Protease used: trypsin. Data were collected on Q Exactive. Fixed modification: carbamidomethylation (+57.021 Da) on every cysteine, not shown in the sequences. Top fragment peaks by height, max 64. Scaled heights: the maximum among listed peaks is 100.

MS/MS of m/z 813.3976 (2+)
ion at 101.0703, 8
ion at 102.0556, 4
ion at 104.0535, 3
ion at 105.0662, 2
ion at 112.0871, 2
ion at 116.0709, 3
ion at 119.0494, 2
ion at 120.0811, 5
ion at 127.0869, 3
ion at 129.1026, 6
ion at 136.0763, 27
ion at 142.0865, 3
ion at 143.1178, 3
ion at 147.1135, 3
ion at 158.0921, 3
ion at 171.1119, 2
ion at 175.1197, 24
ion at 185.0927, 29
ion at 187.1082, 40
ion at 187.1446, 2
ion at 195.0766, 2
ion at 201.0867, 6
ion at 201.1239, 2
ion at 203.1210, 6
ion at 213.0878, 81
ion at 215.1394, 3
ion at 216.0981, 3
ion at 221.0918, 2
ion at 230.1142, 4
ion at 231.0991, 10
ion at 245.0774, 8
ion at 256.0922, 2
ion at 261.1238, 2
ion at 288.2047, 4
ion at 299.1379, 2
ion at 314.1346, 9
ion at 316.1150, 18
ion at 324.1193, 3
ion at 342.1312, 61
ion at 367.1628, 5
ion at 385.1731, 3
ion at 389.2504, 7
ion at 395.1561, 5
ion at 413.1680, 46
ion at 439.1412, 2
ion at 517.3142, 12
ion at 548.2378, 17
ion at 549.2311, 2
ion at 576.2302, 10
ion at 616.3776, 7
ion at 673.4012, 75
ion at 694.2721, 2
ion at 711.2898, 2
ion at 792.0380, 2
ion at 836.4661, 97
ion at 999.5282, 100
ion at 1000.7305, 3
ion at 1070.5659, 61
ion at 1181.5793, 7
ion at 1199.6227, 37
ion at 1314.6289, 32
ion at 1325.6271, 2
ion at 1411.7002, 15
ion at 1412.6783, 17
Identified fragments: 175.1197 [y1+ +R] | 288.2047 [y2+ +L] | 389.2504 [y3+ +T] | 517.3142 [y4+ +Q] | 616.3776 [y5+ +V] | 673.4012 [y6+ +G] | 836.4661 [y7+ +Y] | 999.5282 [y8+ +Y] | 1070.5659 [y9+ +A] | 1199.6227 [y10+ +E] | 1314.6289 [y11+ +D] | 1411.7002 [y12+ +P] | 158.0921 [y1-NH3+] | 1181.5793 [y10-H2O+] | 187.1082 [a2+] | 185.0927 [internal PD-CO] | 187.1446 [internal TL-CO] | 201.0867 [internal EA] | 213.0878 [internal PD] | 215.1394 [internal TL] | 221.0918 [internal YG] | 230.1142 [internal QT] | 245.0774 [internal DE] | 316.1150 [internal DEA] | 324.1193 [internal PDE-H2O] | 342.1312 [internal PDE] | 413.1680 [internal PDEA] | 576.2302 [internal PDEAY] | 101.0703 [imm Q] | 102.0556 [imm E] | 112.0871 [imm R-NH3] | 136.0763 [imm Y]
Candidates, best first:
#1 DVPDEAYYGVQTLR	secure, 99%
Elemental formula: C72H108N18O25; Intensity explained: 86%; Bonds covered: 12 of 13; Protein match: Aspartate ammonia-lyase (HMPREF9195_00168, A0AA87NP35); Stretches of unproven order: D1-V2